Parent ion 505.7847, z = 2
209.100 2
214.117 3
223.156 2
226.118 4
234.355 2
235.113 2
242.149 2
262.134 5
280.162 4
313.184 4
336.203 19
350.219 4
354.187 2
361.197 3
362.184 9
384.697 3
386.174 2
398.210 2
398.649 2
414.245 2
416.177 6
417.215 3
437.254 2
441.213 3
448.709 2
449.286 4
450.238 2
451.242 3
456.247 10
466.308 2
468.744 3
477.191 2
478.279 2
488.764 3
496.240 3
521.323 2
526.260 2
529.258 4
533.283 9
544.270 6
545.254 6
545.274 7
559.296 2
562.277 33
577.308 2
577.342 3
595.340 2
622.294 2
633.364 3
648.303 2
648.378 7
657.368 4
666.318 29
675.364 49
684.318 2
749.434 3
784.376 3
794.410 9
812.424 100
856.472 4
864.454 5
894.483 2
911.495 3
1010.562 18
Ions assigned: 562.277 (y5) | 675.364 (y6) | 812.424 (y7) | 911.495 (y8) | 456.247 (y8^2+) | 336.203 (b3) | 449.286 (b4) | 577.342 (b5) | 648.378 (b6) | 749.434 (b7) | 864.454 (b8) | 209.100 (y4-NH3^2+) | 544.270 (y5-H2O) | 545.254 (y5-NH3) | 657.368 (y6-H2O) | 794.410 (y7-H2O) | 398.210 (y7-NH3^2+) | 894.483 (y8-NH3) | 1010.562 (p) | 242.149 (internal LQ) | 313.184 (internal LQA) | 350.219 (internal VHL) | 416.177 (internal QATD) | 478.279 (internal VHLQ)
Candidates, best first:
#1 VVHLQATDK (very strong)
Modified residues: none
Calculated monoisotopic mass: 1009.5556 Da
Share of listed intensity explained: 67%
From protein: Complement C1q subcomponent subunit B (C1qb, P31721)
Species: Rattus norvegicus
Termini: one end was not made by the enzyme
Stretches of unproven order: none

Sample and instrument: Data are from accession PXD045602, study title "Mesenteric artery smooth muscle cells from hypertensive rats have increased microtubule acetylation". Species of origin: Rattus norvegicus. Digestion enzyme: trypsin. Acquisition was done on timsTOF Pro. Fragment peaks have been charge-reduced to 1+ wherever their charge could be determined.